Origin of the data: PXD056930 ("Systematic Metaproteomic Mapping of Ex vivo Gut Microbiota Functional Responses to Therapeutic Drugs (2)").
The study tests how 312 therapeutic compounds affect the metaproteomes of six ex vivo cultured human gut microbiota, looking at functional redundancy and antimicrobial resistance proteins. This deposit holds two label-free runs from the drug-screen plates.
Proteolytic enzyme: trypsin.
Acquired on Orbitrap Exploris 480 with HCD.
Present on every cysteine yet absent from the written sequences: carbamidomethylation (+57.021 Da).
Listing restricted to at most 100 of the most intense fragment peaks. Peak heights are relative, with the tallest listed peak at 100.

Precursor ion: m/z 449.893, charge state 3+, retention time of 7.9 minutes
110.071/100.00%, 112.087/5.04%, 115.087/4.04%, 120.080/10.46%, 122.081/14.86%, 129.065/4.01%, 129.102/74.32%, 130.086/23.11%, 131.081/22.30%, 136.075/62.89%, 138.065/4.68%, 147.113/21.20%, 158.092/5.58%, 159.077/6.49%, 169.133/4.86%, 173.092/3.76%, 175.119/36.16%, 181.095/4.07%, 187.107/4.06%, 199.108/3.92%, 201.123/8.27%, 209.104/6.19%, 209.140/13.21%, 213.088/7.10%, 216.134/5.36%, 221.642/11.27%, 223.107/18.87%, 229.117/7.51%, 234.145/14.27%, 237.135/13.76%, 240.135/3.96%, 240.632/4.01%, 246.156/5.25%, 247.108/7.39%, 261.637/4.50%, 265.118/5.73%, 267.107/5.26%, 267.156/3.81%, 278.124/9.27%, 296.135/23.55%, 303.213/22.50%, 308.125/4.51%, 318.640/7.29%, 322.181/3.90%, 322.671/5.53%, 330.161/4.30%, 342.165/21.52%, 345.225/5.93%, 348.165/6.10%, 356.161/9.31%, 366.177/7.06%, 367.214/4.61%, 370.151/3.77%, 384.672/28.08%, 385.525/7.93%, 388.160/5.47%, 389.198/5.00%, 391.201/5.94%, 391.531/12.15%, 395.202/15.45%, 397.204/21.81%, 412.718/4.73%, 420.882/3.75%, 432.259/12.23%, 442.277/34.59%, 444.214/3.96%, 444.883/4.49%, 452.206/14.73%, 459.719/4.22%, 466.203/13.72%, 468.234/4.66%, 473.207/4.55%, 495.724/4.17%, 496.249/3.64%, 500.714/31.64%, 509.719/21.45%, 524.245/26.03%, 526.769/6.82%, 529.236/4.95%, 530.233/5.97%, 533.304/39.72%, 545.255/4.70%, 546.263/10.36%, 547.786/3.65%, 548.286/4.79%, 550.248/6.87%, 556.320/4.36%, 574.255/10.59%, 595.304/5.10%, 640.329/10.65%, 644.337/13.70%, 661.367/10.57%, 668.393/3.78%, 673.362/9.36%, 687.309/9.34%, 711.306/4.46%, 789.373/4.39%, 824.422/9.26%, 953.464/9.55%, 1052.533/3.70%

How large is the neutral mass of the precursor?
1346.657 Da, from (m/z − 1.00728) × 3.

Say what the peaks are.
175.12  y1 +R
303.21  y2 +K
432.26  y3 +E
533.30  y4 +T
267.16  y4(2+)
661.37  y5 +Q
824.42  y6 +Y
412.72  y6(2+)
953.46  y7 +E
1052.53  y8 +V
526.77  y8(2+)
595.30  y9(2+) +H
397.20  y9(3+)
420.88  y10(3+) +A
159.08  b2 +SA
296.14  b3 +H
395.20  b4 +V
524.25  b5 +E
687.31  b6 +Y
158.09  y1-NH3
644.34  y5-NH3
322.18  y5-H2O(2+)
322.67  y5-NH3(2+)
468.23  y7-H2O(2+)
278.12  b3-H2O
131.08  a2
496.25  a5
444.21  parent-NH3(3+)
201.12  internal VE-CO
209.10  internal AH
209.14  internal HV-CO
229.12  internal VE
237.14  internal HV
348.17  internal HVE-H2O
366.18  internal HVE
529.24  internal HVEY
110.07  imm. H
112.09  imm. R-NH3
136.08  imm. Y

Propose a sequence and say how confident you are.
* SAHVEYQTEKR	confident, 99%